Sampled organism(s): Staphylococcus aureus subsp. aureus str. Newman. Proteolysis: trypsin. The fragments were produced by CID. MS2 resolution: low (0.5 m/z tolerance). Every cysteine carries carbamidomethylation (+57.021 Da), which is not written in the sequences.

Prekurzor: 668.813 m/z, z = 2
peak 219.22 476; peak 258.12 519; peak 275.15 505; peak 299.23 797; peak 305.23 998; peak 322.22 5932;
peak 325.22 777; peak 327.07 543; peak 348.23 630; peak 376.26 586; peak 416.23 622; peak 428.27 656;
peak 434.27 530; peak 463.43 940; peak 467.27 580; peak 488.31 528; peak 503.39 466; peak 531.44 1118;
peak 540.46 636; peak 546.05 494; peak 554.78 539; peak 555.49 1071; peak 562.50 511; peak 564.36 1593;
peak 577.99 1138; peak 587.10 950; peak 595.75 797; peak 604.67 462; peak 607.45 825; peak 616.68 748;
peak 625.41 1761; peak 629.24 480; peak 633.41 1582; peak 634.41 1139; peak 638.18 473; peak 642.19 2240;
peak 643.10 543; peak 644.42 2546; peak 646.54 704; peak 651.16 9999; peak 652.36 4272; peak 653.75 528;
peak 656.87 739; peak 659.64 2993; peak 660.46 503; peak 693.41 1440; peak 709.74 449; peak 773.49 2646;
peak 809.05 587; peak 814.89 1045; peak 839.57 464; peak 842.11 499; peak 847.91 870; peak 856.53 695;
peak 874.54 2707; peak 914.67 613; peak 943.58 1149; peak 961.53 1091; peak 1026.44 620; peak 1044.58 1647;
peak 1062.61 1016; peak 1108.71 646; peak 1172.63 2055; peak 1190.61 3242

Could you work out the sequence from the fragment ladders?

The precursor appears at m/z 668.813 with charge 2+; its neutral mass is 1335.611 Da.

y series, read from the C-terminus, starting from water plus a proton (19.018):
y2 275.15: +256.13 = tentatively K/Q + K/Q
y3 376.26: +101.11 = T
y4 463.43: +87.17 = S
y5 564.36: +100.93 = T
y6 693.41: +129.05 = E
Last y ion to MH+: 643.21 = an open gap

From the N-terminus, the b series, with one proton (1.007) as its origin:
b? 531.44: +530.43 = an open gap
b? 644.42: +112.98 = L/I
b? 773.49: +129.07 = E
b? 874.54: +101.05 = T
b? 961.53: +86.99 = S
b? 1062.61: +101.08 = T
b? 1190.61: +128.00 = K/Q
The last b ion falls 128.00 short of MH+ minus water, which corresponds to K/Q

What the steps support is [gap 530.43]LETST(K/Q)(K/Q); they leave the rest open. Mass does not tell L from I, so L stands for either.

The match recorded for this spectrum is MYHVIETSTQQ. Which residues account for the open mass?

The gap of 530.43 is MYHV, calculated 530.231.
Peptide mass: 1335.613 Da (calculated).

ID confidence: almost certain
Fragment matches:
b10 1190.61
b7 874.54
b6 773.49
b5 644.42
b10-H2O 1172.63
b9-H2O 1044.58
y5 564.36
y6 693.41
b8-H2O 943.58
b4 531.44
b8 961.53
b9 1062.61
y4 463.43
b7-H2O 856.53
y3 376.26
y2-NH3 258.12
y2 275.15
a4 503.39